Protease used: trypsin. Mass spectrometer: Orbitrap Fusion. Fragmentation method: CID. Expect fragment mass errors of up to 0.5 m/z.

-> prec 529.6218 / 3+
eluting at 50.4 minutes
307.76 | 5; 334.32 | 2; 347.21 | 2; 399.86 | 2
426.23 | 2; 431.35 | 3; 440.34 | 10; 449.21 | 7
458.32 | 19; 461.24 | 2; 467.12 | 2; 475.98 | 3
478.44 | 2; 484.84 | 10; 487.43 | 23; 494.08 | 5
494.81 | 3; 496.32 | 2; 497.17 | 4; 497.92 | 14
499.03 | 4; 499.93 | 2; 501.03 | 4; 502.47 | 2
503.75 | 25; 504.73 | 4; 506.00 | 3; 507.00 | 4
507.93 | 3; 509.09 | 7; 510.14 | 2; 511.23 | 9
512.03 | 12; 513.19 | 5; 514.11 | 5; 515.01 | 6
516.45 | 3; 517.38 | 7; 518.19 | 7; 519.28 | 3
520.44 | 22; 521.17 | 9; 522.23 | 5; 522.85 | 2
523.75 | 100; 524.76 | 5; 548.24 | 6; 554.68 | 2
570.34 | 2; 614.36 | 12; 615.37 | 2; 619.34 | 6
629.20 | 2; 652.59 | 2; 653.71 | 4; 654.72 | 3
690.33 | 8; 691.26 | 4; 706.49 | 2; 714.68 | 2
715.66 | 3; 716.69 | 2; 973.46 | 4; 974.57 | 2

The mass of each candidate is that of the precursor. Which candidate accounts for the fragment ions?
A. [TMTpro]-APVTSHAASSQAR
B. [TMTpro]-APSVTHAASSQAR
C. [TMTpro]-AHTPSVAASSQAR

Choose C, [TMTpro]-AHTPSVAASSQAR. Ion matches (b and y): 9 for A, 9 for B and 14 for C.

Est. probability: 0.99
Assigned peaks: 440.34 (b6-H2O^2) | 449.21 (b6^2) | 461.24 (y4) | 484.84 (b7^2) | 487.43 (y10^2) | 511.23 (b8-H2O^2) | 520.44 (b8^2) | 523.75 (precursor-H2O^3) | 548.24 (y5) | 614.36 (b3) | 615.37 (b3 isotope) | 619.34 (y6) | 690.33 (y7) | 691.26 (y7 isotope) | 973.46 (y10) | 974.57 (y10 isotope)